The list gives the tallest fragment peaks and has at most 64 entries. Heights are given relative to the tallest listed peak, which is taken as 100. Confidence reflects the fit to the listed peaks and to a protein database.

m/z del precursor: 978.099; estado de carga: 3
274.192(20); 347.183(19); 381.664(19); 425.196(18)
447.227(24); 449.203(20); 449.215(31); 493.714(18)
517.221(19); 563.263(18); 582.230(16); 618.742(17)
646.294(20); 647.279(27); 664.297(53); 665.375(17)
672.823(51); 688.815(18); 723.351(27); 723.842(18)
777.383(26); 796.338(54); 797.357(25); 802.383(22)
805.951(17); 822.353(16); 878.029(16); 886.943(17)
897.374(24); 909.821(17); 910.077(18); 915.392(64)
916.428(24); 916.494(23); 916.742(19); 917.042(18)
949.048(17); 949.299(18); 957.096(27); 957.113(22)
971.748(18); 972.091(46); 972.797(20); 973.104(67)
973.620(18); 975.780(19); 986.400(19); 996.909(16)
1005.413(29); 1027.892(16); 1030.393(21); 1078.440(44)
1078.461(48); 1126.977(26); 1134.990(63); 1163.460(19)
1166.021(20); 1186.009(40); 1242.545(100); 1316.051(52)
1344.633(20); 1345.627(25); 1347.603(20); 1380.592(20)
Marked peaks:
274.192 y2
381.664 y6^2
449.203 b4
493.714 y8^2
646.294 b6-H2O
647.279 b6-NH3
664.297 b6
777.383 b7
897.374 y15^2
972.091 parent-H2O^3
986.400 y8
1078.461 y18^2
1134.990 y19^2
1242.545 y21^2
1316.051 y22^2
Peptide: STLM[+15.9949]NTLFNTTFETEEASHHEAC[+47.9847]VR
Conf.: speculative

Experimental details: Species of origin: Homo sapiens. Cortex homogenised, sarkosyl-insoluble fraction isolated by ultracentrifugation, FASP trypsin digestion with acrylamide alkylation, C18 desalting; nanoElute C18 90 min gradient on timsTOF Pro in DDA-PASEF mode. Peptides were produced with trypsin as the protease. The mass spectrometer was timsTOF Pro.